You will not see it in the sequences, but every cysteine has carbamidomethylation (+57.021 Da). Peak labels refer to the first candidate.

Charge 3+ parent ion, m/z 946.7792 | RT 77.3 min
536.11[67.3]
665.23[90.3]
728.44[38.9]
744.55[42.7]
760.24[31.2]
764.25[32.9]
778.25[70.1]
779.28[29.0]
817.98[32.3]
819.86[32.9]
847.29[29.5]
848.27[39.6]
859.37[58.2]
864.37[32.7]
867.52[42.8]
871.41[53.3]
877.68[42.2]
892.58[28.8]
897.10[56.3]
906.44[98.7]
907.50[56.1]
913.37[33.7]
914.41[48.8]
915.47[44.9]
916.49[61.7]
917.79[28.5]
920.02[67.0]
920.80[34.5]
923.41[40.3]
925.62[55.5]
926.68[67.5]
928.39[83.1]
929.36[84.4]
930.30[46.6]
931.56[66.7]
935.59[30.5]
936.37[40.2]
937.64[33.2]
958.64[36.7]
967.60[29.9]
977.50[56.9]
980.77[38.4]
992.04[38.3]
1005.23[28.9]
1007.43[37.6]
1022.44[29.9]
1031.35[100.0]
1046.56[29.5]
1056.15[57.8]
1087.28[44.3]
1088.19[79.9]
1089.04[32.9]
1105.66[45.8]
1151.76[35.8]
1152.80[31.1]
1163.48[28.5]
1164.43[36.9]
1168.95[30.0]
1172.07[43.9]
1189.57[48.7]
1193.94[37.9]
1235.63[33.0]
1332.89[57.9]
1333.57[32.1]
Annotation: 536.11 (y4+) | 665.23 (y5+) | 778.25 (y6+) | 906.44 (y7+) | 977.50 (y8+) | 992.04 (y16++) | 1056.15 (y17++) | 1105.66 (y18++) | 1163.48 (y19++) | 1332.89 (y22++) | 917.79 (y23+++) | 728.44 (b7+) | 931.56 (b16++) | 1022.44 (b18-NH3++ or b18-H2O++) | 779.28 (y6+ isotope) | 907.50 (y7+ isotope)
Rank 1: SSILLDVKPWDDETDM[Oxidation]AQLETCVR[Deamidated]
Est. probability: 15%
Other possibilities: SSILLDVKPWDDETDM[Oxidation]AQ[Deamidated]LETCVR (prob. 15%)
The peaks do not settle the modification site.
Measured neutral mass: 2837.316 Da

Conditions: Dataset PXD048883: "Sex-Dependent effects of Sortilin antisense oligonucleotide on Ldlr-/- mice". The sample is from Mus musculus. The sample: material: aortic arch; genotype: Ldlr knockout; medium: high-fat diet; time: 15 weeks of treatment; treatment: control antisense oligonucleotide (ASO-CT). Proteins were digested with trypsin. Which instrument and fragmentation? Orbitrap Fusion Lumos and CID. Fragment m/z values are accurate only to about 0.5.